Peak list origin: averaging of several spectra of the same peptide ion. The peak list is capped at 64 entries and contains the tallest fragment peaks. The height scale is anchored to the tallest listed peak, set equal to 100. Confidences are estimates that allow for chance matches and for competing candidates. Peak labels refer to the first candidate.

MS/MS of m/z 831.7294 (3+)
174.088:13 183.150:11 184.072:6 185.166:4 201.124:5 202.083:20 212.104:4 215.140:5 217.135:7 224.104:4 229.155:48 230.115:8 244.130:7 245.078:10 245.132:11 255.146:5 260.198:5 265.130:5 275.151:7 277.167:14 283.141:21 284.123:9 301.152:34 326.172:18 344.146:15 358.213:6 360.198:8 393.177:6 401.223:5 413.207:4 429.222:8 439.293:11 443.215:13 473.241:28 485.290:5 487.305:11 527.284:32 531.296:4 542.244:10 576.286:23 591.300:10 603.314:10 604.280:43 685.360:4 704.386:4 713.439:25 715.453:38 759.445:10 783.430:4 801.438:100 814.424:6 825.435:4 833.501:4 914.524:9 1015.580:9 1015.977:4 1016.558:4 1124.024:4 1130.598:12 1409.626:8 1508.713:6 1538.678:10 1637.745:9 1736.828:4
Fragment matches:
y2 +IK	260.20
y5 +SDE	591.30
y6 +L	704.39
y7 +P	801.44
y7++	401.22
y8 +I	914.52
y9 +T	1015.58
y10 +D	1130.60
y11 +C[Glutathione]	1538.68
y12 +V	1637.75
y13 +V	1736.83
b2 +NS	202.08
b3 +V	301.15
y7-H2O	783.43
b2-H2O	184.07
b3-H2O	283.14
b3-NH3	284.12
a2	174.09
int DEV	344.15
int PLSD	413.21
int DEVV	443.22
int PLSDE	542.24
Sequence: NSVIDEVVVC[Glutathione]DTIPLSDEIK
Chance of being right: 99%
Calculated mass: 2492.1662 Da; Bond coverage: 12 of 19; From protein: Ribose-phosphate pyrophosphokinase (prs, P0A717); Protein positions: 263-282; Taxon: Escherichia coli; Residues the ladder does not order: N1-S2, I4-V7, S16-E18, I19-K20

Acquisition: Sample: Escherichia coli. MS2 fragmentation method: HCD.